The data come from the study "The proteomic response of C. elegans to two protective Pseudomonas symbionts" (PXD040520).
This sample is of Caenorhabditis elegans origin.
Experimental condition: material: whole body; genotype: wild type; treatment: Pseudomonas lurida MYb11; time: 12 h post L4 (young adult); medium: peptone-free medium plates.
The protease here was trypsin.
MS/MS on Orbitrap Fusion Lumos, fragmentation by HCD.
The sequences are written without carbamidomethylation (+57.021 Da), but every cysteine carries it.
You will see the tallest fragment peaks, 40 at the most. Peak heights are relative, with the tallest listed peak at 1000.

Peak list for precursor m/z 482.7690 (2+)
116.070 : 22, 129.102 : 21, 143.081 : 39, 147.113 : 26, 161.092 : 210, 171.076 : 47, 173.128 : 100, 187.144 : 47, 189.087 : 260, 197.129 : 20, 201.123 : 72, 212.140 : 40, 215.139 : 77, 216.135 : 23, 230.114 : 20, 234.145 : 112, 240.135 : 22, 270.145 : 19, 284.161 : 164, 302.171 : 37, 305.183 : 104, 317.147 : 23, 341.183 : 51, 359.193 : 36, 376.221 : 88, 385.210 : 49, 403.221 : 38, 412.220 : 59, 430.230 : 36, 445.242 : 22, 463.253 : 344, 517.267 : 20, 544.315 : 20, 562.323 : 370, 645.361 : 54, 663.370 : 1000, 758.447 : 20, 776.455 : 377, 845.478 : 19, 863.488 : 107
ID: TSITVSAASK
Estimated probability: 99%
Monoisotopic mass: 963.5237 Da | Precursor mass error: -0.2 ppm | Bonds covered: 9 of 9 | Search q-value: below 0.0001 | Protein: Proteasome subunit pbs-5 (pbs-5, Q9XUV0) | Residues: 143-152
Fragment annotation:
116.070 : 22 (?), 129.102 : 21 (y1-H2O), 143.081 : 39 (int AA), 147.113 : 26 (y1), 161.092 : 210 (a2), 171.076 : 47 (b2-H2O), 173.128 : 100 (int SI-CO), 187.144 : 47 (int IT-CO), 189.087 : 260 (b2), 197.129 : 20 (int IT-H2O), 201.123 : 72 (int SI), 212.140 : 40 (?), 215.139 : 77 (int IT), 216.135 : 23 (y2-H2O), 230.114 : 20 (int SAA), 234.145 : 112 (y2), 240.135 : 22 (?), 270.145 : 19 (?), 284.161 : 164 (b3-H2O), 302.171 : 37 (b3), 305.183 : 104 (y3), 317.147 : 23 (int SAAS), 341.183 : 51 (?), 359.193 : 36 (y4-NH3), 376.221 : 88 (y4), 385.210 : 49 (b4-H2O), 403.221 : 38 (b4), 412.220 : 59 (?), 430.230 : 36 (?), 445.242 : 22 (y5-H2O), 463.253 : 344 (y5), 517.267 : 20 (?), 544.315 : 20 (y6-H2O), 562.323 : 370 (y6), 645.361 : 54 (y7-H2O), 663.370 : 1000 (y7), 758.447 : 20 (y8-H2O), 776.455 : 377 (y8), 845.478 : 19 (y9-H2O), 863.488 : 107 (y9)